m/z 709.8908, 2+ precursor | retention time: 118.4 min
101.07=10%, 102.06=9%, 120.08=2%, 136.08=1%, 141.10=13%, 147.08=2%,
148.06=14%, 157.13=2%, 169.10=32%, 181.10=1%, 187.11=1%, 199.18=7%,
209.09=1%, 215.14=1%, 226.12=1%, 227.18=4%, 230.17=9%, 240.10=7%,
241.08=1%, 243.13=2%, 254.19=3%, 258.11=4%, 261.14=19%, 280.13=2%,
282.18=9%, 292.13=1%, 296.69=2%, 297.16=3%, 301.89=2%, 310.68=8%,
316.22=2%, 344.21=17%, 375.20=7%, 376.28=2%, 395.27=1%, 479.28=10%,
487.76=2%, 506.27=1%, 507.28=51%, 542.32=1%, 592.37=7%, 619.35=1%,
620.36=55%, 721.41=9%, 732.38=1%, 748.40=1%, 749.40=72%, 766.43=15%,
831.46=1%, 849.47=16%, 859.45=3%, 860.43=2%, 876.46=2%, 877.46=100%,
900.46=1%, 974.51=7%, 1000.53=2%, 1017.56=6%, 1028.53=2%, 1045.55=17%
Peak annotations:
| m/z | ion |
|---|---|
| 148.06 | y(1) |
| 261.14 | y(2) |
| 542.32 | y(5) |
| 344.21 | b(1) |
| 507.28 | b(2) |
| 620.36 | b(3) |
| 749.40 | b(4) |
| 877.46 | b(5) |
| 974.51 | b(6) |
| 1045.55 | b(7) |
| 243.13 | y(2)-H2O |
| 732.38 | b(4)-NH3 |
| 859.45 | b(5)-H2O |
| 860.43 | b(5)-NH3 |
| 1028.53 | b(7)-NH3 |
| 316.22 | a(1) |
| 479.28 | a(2) |
| 592.37 | a(3) |
| 721.41 | a(4) |
| 849.47 | a(5) |
| 1017.56 | a(7) |
| 141.10 | int. PA-CO |
| 169.10 | int. PA |
| 199.18 | int. IL-CO |
| 226.12 | int. QP |
| 227.18 | int. IL |
| 240.10 | int. EQ-H2O |
| 258.11 | int. EQ |
| 282.18 | int. PAI |
| 297.16 | int. QPA |
| 395.27 | int. PAIL |
| 101.07 | immonium Q |
| 102.06 | immonium E |
| 136.08 | immonium Y |
| 230.17 | tag ion |
Potential peptides:
- [TMT6plex]-NYLEQPAILE | 99%
Elemental formula: C62[13C]4H104N13[15N]O20
Monoisotopic mass: 1417.7656 Da
Precursor error: +1.0 ppm
Intensity explained: 89%
Cleavages seen: 9 of 9
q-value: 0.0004
Protein match: Isoform 2 of Sarcoplasmic/endoplasmic reticulum calcium ATPase 2 (Atp2a2, O55143-2)
Protein's organism: Mus musculus
Observed mass: 1417.767 Da
Stretches of unproven order: none

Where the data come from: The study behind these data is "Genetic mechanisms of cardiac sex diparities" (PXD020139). Sample: Mus musculus. Protease: trypsin. Tandem mass spectra were obtained on Q Exactive HF by means of HCD fragmentation.